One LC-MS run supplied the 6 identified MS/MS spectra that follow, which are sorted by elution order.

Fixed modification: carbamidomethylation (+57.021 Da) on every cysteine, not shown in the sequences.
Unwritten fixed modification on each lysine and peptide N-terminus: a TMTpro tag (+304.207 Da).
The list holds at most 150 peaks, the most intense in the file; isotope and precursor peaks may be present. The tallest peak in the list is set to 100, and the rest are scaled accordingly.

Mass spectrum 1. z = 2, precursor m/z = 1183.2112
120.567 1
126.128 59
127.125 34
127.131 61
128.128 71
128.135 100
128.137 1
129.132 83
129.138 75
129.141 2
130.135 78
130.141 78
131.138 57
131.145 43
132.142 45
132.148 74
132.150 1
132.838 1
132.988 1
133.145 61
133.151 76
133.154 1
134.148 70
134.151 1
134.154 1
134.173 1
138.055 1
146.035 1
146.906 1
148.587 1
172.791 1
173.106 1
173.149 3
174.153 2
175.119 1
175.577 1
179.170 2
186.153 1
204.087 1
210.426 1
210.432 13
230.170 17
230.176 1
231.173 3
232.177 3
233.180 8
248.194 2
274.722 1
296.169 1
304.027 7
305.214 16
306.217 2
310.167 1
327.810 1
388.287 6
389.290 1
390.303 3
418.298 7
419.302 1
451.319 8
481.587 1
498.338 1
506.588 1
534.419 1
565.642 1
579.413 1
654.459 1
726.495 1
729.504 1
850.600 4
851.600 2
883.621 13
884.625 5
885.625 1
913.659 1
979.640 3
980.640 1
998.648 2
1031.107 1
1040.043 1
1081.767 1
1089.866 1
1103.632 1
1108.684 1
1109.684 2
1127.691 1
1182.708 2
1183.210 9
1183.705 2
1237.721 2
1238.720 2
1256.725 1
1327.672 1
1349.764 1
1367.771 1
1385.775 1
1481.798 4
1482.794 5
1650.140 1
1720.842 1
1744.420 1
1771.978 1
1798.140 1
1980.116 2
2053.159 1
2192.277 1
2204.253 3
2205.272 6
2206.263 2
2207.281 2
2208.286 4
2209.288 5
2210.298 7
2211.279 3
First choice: LKEEEEDKK as its M+1 isotope, probability 99%
Modifications: only the fixed ones
Bonds covered: 8 of 8
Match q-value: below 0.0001
Protein: Calreticulin (Calr, P18418)
Residues: 367-375
Species: Rattus norvegicus
Residues the ladder does not order: none
Identified fragments:
tag reporter 128.135
tag reporter 129.132
tag reporter 130.135
tag reporter 130.141
tag reporter 133.151
tag reporter 129.138
tag reporter 132.148
tag reporter 128.128
tag reporter 134.148
tag reporter 127.131
tag reporter 133.145
tag reporter 126.128
tag reporter 131.138
tag reporter 132.142
tag reporter 131.145
tag reporter 127.125
whole tag 305.214
y2 883.621
precursor^2 13C 1183.210
y1 451.319
b1 418.298
y2 13C 884.625
b7 13C 1482.794
b7 1481.798
b2 850.600
a1 390.303
b3 979.640
tag reporter 129.141
precursor^2 13C2 1183.705
y3 998.648
whole tag 13C 306.217
b5 1237.721
b5 13C 1238.720
y4-H2O 1109.684
precursor^2 1182.708
b2 13C 851.600
y6-H2O 1367.771
y4 1127.691
y6 1385.775
b4 1108.684
tag reporter 134.154
y3-H2O 980.640
y5 1256.725
tag reporter 133.154
y2 13C2 885.625
tag reporter 134.151
b1 13C 419.302
tag reporter 128.137
tag reporter 132.150

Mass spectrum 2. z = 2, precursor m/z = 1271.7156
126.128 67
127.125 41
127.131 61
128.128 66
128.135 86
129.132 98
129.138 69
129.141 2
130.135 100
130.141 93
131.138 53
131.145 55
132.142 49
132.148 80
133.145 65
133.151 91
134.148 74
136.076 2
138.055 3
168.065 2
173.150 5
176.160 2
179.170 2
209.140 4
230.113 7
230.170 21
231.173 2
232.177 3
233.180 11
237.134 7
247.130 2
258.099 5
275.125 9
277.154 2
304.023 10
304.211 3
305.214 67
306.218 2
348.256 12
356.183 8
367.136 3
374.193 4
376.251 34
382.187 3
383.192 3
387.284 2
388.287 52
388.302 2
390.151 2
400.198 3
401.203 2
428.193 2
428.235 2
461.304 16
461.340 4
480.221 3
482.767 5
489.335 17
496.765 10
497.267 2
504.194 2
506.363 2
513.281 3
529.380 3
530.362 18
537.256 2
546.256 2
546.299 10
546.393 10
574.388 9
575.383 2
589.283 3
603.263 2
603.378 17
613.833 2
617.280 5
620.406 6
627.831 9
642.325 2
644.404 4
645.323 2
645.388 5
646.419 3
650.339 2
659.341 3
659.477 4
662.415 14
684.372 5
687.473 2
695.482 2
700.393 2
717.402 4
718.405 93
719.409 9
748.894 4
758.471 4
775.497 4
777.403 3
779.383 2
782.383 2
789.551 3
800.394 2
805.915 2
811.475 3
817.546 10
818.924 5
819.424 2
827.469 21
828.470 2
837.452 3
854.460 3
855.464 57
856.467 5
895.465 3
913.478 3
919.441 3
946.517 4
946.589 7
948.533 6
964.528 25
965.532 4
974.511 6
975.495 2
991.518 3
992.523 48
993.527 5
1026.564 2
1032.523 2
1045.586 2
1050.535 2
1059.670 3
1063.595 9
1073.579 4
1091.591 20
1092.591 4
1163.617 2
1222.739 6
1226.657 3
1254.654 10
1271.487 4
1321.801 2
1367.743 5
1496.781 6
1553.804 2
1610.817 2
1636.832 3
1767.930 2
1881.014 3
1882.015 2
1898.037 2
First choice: ALNDHHVYLEGTLLKPN, probability 99%
Modifications: only the fixed ones
Bonds covered: 14 of 16
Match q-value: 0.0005
Protein: Fructose-bisphosphate aldolase B (Aldob, P00884)
Residues: 216-232
Species: Rattus norvegicus
Residues the ladder does not order: T12-L13, P16-N17
Identified fragments:
tag reporter 130.135
tag reporter 129.132
b4 718.405
tag reporter 130.141
tag reporter 133.151
tag reporter 128.135
tag reporter 132.148
tag reporter 134.148
tag reporter 129.138
whole tag 305.214
tag reporter 126.128
tag reporter 128.128
tag reporter 133.145
tag reporter 127.131
b5 855.464
tag reporter 131.145
tag reporter 131.138
tag reporter 132.142
b6 992.523
tag reporter 127.125
b1 376.251
a6 964.528
a5 827.469
b7 1091.591
int. KP 530.362
b2 489.335
b3 603.378
y3 662.415
a1 348.256
int. LK 546.393
b8 1254.654
int. HH 275.125
b8^2 627.831
b4 13C 719.409
a7 1063.595
y2 230.113
int. HV 237.134
b6-H2O 974.511
b10 1496.781
b12-H2O^2 818.924
y3-NH3 645.388
b6 13C 993.527
b9 1367.743
b9^2 684.372
b5 13C 856.467
a6 13C 965.532
int. LLK 659.477
int. HHV 374.193
y4 775.497
y3-H2O 644.404
b7-H2O 1073.579
b10^2 748.894
y4-NH3 758.471
int. HV-CO 209.140
b7 13C 1092.591
a2 461.340
int. HVYL 513.281
b11^2 777.403
int. LNDH 480.221
a8 1226.657
int. HVY 400.198
b12-H2O 1636.832
b14 1881.014
int. NDH 367.136
b5-H2O 837.452
tag reporter 129.141
int. DHH 390.151
Imm-Y 136.076
b4-H2O 700.393
int. HHVY 537.256
whole tag 13C 306.218
a3 575.383
a5 13C 828.470
int. HH-CO 247.130
b13 1767.930
int. LEGT 401.203
b12-H2O^2 13C 819.424
b14 13C 1882.015
b11 1553.804
int. YL 277.154
b6-NH3 975.495
int. NDHH 504.194

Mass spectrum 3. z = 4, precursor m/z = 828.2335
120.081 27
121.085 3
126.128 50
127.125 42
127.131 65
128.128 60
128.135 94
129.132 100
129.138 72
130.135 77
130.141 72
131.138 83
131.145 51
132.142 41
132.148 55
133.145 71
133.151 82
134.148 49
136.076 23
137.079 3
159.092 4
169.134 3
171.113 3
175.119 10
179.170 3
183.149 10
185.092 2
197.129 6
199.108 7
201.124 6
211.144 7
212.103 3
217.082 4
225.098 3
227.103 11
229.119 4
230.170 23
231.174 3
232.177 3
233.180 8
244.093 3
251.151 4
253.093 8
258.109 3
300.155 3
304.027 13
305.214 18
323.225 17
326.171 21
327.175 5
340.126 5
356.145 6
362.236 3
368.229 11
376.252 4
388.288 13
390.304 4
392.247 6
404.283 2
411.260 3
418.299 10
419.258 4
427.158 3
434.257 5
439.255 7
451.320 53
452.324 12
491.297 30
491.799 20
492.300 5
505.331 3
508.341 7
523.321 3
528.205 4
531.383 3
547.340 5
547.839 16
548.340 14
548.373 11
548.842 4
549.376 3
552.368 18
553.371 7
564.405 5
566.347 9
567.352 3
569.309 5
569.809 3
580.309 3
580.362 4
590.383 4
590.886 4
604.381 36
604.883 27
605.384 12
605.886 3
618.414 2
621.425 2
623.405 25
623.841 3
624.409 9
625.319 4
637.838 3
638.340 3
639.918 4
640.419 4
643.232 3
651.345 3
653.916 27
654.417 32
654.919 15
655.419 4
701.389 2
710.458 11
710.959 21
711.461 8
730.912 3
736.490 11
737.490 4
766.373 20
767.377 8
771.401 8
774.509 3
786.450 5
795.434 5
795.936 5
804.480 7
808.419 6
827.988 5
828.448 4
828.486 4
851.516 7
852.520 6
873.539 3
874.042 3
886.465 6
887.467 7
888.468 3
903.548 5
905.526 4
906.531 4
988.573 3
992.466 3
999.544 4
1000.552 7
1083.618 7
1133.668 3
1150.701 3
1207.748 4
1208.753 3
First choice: EKDILVLPLDLADTSSHDIATK as its M+3 isotope, probability 99%
Modifications: only the fixed ones
Bonds covered: 12 of 21
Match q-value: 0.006
Residues the ladder does not order: K2-D3, P8-S16
Identified fragments:
tag reporter 129.132
tag reporter 128.135
tag reporter 131.138
tag reporter 133.151
tag reporter 130.135
tag reporter 130.141
tag reporter 129.138
tag reporter 133.145
tag reporter 127.131
tag reporter 128.128
tag reporter 132.148
y1 451.320
tag reporter 131.145
tag reporter 126.128
tag reporter 134.148
tag reporter 127.125
tag reporter 132.142
b5^2 604.381
b6^2 13C 654.417
b3^2 491.297
b5^2 13C 604.883
b6^2 653.916
y3 623.405
int. PLD 326.171
b7^2 13C 710.959
b3^2 13C 491.799
y2 552.368
whole tag 305.214
b4^2 547.839
b6^2 13C2 654.919
b4^2 13C 548.340
b5^2 13C2 605.384
y1 13C 452.324
y4 736.490
b7^2 710.458
y3 13C 624.409
b7^2 13C2 711.461
int. LPLD 439.255
y14-NH3^2 887.467
y5 851.516
y2 13C 553.371
y5 13C 852.520
b3^2 13C2 492.300
b1 434.257
int. PLD 13C 327.175
int. SHD 340.126
b6^2 13C3 655.419
y4 13C 737.490
b4^2 13C2 548.842
int. PLDLAD 625.319
b5 1207.748
int. DLA 300.155
int. KDIL 774.509
b5^2 13C3 605.886
int. SSHD 427.158
y6 988.573
b5 13C 1208.753

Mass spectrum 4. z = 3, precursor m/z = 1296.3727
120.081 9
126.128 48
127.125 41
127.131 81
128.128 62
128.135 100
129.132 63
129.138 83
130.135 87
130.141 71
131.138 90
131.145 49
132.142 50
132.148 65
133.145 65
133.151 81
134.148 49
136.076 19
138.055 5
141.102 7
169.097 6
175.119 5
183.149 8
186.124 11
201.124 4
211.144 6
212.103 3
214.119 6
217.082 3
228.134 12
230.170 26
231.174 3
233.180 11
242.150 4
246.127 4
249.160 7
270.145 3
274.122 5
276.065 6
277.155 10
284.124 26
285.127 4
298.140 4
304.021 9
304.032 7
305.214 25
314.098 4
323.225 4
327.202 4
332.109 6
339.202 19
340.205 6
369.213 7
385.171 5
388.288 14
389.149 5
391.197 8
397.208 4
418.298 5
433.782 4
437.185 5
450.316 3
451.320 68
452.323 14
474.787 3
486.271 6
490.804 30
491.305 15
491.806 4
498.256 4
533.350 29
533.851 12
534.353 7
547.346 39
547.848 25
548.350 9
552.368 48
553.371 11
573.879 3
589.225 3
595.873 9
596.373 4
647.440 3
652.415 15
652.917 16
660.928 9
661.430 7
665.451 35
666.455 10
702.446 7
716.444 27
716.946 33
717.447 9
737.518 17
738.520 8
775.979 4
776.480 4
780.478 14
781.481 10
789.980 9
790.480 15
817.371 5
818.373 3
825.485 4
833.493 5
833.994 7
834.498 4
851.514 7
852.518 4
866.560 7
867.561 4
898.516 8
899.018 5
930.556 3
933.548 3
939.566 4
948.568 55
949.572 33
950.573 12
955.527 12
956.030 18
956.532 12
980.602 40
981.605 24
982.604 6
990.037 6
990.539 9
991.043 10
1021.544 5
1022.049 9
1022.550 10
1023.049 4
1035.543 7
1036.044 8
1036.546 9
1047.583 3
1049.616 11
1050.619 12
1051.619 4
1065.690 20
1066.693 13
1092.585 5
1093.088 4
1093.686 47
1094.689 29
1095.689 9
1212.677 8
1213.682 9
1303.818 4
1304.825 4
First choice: KENIPLQFSEDCLYLNVYTPADLTK as its M+3 isotope, probability 95%
Modifications: only the fixed ones
Bonds covered: 19 of 24
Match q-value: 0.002
Residues the ladder does not order: E10-D11, L13-V17
Identified fragments:
tag reporter 128.135
tag reporter 131.138
tag reporter 130.135
tag reporter 129.138
tag reporter 127.131
tag reporter 133.151
tag reporter 130.141
y1 451.320
tag reporter 133.145
tag reporter 132.148
tag reporter 129.132
tag reporter 128.128
y6 948.568
tag reporter 132.142
tag reporter 131.145
tag reporter 134.148
tag reporter 126.128
y2 552.368
b4 1093.686
tag reporter 127.125
b3 980.602
b4^2 547.346
y3 665.451
y6 13C 949.572
b7^2 13C 716.946
b3^2 490.804
b4 13C 1094.689
b7^2 716.444
int. PAD 284.124
b4^2 13C 547.848
whole tag 305.214
b3 13C 981.605
a4 1065.690
Imm-Y 136.076
int. PLQ 339.202
b11^2 13C 956.030
b1 737.518
b6^2 13C 652.917
b6^2 652.415
b3^2 13C 491.305
b8^2 13C 790.480
y4 780.478
y1 13C 452.323
a4 13C 1066.693
y6 13C2 950.573
y7 13C 1050.619
b11^2 955.527
b11^2 13C2 956.532
int. NI 228.134
int. NV-CO 186.124
y2 13C 553.371
y7 1049.616
y4 13C 781.481
y3 13C 666.455
int. LY 277.155
b4^2 13C2 548.350
b4 13C2 1095.689
b5^2 595.873
b7^2 13C2 717.447
b8^2 789.980
y8 13C 1213.682
b12^2 13C2 1036.546
Imm-F 120.081
int. YLN 391.197
int. IP-CO 183.149
y8 1212.677
b1 13C 738.520
b12^2 13C 1036.044
b12^2 1035.543
int. PA-CO 141.102
b2 866.560
b9^2 13C 833.994
int. LY-CO 249.160
y5 851.514
y2-H2O 534.353
int. DC 276.065
int. PA 169.097
int. IP 211.144
b3 13C2 982.604
int. SED 332.109
int. NV 214.119
int. PLQ 13C 340.205
int. PLQF 486.271
int. DCL 389.149
int. TPAD 385.171
b9^2 833.493
int. CLY 437.185
int. CL 274.122
b5^2 13C 596.373
b9^2 13C2 834.498
y5 13C 852.518
int. CL-CO 246.127
int. LNV 327.202
b3^2 13C2 491.806
int. PADL 397.208
b2 13C 867.561
int. LQ 242.150
int. PAD 13C 285.127
y7 13C2 1051.619
b2^2 433.782
int. PADLT 498.256
b6 13C 1304.825
int. SED-H2O 314.098
b6 1303.818
y6-H2O 930.556
int. SE 217.082
int. TPA 270.145
y6^2 474.787
y3-H2O 647.440

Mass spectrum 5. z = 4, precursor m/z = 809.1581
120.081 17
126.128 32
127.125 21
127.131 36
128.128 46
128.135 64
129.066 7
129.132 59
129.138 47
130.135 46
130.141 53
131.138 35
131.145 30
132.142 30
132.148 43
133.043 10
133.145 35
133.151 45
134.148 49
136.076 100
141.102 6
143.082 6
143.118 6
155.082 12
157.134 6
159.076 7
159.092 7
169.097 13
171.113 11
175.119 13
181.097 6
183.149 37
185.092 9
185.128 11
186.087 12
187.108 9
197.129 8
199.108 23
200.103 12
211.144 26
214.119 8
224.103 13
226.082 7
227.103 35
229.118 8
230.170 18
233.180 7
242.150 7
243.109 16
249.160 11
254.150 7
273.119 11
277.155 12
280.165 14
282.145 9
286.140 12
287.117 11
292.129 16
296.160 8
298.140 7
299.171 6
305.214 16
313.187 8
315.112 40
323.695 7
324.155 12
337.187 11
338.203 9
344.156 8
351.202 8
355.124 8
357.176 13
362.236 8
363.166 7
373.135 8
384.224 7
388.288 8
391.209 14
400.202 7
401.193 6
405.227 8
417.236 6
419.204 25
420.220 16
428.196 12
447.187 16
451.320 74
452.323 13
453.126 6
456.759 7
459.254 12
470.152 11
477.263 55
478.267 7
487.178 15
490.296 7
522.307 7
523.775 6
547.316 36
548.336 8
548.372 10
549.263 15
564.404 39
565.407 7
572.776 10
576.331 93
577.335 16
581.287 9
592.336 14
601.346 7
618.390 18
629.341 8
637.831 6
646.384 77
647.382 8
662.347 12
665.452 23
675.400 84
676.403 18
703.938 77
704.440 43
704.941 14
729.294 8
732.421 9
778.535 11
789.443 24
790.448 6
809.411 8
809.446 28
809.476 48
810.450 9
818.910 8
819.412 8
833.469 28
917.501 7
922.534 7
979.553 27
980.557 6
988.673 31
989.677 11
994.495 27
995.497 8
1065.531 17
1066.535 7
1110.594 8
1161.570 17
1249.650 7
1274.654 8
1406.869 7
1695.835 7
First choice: GQGVYLGMPGCLPAYDALAGQFIEASSR as its M+1 isotope, probability 99%
Modifications: only the fixed ones
Bonds covered: 15 of 27
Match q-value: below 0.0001
Protein: Endoplasmic reticulum resident protein 29 (Erp29, P52555)
Residues: 147-174
Species: Rattus norvegicus
Residues the ladder does not order: Y5-L6, P9-L12, P13-D16, A17-L18, G20-F22, A25-S27
Identified fragments:
Imm-Y 136.076
b4 646.384
tag reporter 128.135
tag reporter 129.132
tag reporter 130.141
tag reporter 134.148
tag reporter 129.138
tag reporter 130.135
tag reporter 128.128
tag reporter 133.151
tag reporter 132.148
int. PGC 315.112
tag reporter 127.131
b3 547.316
tag reporter 131.138
tag reporter 133.145
tag reporter 126.128
tag reporter 132.142
tag reporter 131.145
y9 994.495
b7 979.553
tag reporter 127.125
a4 618.390
Imm-F 120.081
y10 1065.531
y4 420.220
whole tag 305.214
int. PAYD 447.187
y5 549.263
y1 175.119
y6 662.347
int. PGCL 428.196
Imm-C(cam) 133.043
b8 1110.594
int. ALAG 313.187
b4 13C 647.382
b1 362.236
y9 13C 995.497
b6 922.534
int. LAG 242.150
b2 490.296
y10 13C 1066.535
y16 1695.835
y12 1249.650
b7 13C 980.557

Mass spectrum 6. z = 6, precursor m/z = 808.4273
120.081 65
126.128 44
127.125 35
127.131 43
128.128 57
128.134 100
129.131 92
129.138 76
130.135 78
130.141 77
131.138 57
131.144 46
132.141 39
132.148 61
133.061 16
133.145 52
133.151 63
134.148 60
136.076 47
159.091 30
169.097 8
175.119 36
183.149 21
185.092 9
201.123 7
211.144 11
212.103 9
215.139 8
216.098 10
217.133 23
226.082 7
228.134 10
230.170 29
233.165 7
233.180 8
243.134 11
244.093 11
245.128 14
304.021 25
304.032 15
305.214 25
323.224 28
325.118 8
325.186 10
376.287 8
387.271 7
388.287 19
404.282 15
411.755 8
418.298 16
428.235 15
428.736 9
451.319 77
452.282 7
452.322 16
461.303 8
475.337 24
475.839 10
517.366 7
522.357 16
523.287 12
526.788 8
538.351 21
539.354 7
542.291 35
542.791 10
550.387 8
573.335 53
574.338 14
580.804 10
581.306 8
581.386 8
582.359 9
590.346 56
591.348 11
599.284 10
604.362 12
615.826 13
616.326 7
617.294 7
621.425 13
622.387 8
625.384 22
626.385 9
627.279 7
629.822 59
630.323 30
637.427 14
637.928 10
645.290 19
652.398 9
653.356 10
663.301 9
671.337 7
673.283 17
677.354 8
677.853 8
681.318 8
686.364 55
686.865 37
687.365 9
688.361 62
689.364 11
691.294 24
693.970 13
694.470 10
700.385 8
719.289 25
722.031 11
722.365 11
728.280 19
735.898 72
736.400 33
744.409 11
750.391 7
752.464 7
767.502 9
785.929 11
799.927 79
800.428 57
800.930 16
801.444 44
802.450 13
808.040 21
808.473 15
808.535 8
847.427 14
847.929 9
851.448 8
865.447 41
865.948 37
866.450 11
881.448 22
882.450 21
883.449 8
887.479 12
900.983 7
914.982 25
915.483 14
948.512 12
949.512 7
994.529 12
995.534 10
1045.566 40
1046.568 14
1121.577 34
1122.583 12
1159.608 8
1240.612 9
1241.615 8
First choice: AFVTHGGAN(+0.98)GLYEAIYHGIPMIGIPLFGDQPDNIAHMVAK as its M+1 isotope, probability 85%
Modifications: deamidation on N9
Bonds covered: 11 of 39
Residues the ladder does not order: A1-V3, T4-A8, G10-A14, I15-G18, I19-I24, P25-Q30, P31-H36
Identified fragments:
tag reporter 128.134
tag reporter 129.131
tag reporter 130.135
y1 451.319
tag reporter 130.141
tag reporter 129.138
Imm-F 120.081
tag reporter 133.151
tag reporter 132.148
tag reporter 134.148
tag reporter 131.138
tag reporter 128.128
y16^3 686.364
tag reporter 133.145
Imm-Y 136.076
tag reporter 131.144
tag reporter 126.128
tag reporter 127.131
b8 1045.566
tag reporter 132.141
tag reporter 127.125
whole tag 305.214
y2 522.357
y1 13C 452.322
b14^2 847.427
b8 13C 1046.568
y3 621.425
b8^2 523.287
b18^3 13C 722.365
int. GAN(+0.98) 244.093
b18^3 722.031
b9^2 580.804
b14^2 13C 847.929
b9^2 13C 581.306
b3 622.387
y10^2 700.385
y4 752.464

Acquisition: Species: Rattus norvegicus. Conditions of this sample: strain: Wistar (RjHan:WI), male; material: liver; fraction: 2. enzyme=trypsin. Fragmentation: HCD; instrument: Q Exactive HF.